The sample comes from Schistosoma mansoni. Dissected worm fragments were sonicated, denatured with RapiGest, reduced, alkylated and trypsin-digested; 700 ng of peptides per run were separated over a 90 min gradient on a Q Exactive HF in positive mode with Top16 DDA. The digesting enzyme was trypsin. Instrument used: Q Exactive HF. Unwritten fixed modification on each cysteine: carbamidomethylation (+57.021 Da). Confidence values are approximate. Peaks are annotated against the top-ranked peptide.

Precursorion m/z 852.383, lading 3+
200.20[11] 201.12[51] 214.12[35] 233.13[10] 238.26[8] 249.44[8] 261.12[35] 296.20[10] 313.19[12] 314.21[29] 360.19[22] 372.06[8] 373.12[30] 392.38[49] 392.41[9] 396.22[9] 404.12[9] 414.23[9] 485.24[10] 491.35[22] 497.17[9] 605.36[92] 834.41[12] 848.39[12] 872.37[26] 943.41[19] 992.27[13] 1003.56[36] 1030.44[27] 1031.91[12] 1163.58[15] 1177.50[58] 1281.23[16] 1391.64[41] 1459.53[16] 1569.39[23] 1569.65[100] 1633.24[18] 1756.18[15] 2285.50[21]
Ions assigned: y5 at 605.36; y9 at 1003.56; y10 at 1163.58; b2 at 201.12; b3 at 314.21; y12-H2O at 1391.64; b3-H2O at 296.20; int PYV at 360.19; int PCD at 373.12; int DCQ at 404.12
Proposed peptide: SLLATDCQPCDMCGNNLPYVVK - 0.60; another sequence or form - 0.40